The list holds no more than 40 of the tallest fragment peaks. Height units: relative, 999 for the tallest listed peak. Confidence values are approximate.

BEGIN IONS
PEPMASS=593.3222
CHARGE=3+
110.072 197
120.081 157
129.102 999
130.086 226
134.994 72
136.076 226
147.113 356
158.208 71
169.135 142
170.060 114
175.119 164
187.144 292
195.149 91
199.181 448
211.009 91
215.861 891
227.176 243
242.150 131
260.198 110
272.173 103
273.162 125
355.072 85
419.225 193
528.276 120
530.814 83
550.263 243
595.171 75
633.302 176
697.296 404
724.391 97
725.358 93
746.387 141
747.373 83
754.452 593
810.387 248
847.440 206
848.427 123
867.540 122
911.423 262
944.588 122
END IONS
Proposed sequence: ILLKGDNITLM(+15.99)MNTGK
How sure: 85%
Also possible: ILLKGDNITLMM(+15.99)NTGK (10%)
Same sequence; the site is what is uncertain.
Modified residues: oxidation on M11 | Theoretical neutral mass: 1776.9478 Da | Precursor mass error: -1.7 ppm | Matched intensity: 56% | Measured neutral mass: 1776.945 Da | Order not shown by the fragments: L3-N7, N13-G15
Ions assigned (top candidate): 129.102 [y1-H2O] | 130.086 [y1-NH3] | 147.113 [y1] | 199.181 [a2] | 227.176 [b2] | 419.225 [y4] | 550.263 [y5] | 633.302 [y6-CH4SO] | 697.296 [y6] | 746.387 [y7-CH4SO] | 754.452 [b7] | 810.387 [y7] | 847.440 [y8-CH4SO] | 867.540 [b8] | 911.423 [y8]

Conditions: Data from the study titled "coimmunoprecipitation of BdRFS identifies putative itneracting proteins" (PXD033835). This sample is of Brachypodium distachyon origin. Recorded for this sample: material: leaf; health: healthy; extract: co-immunoprecipitation eluate, in-gel trypsin digest. The peptides result from digestion with trypsin. The instrument in this experiment was Q Exactive HF. The software merged each recognised isotope cluster into one peak at charge 1.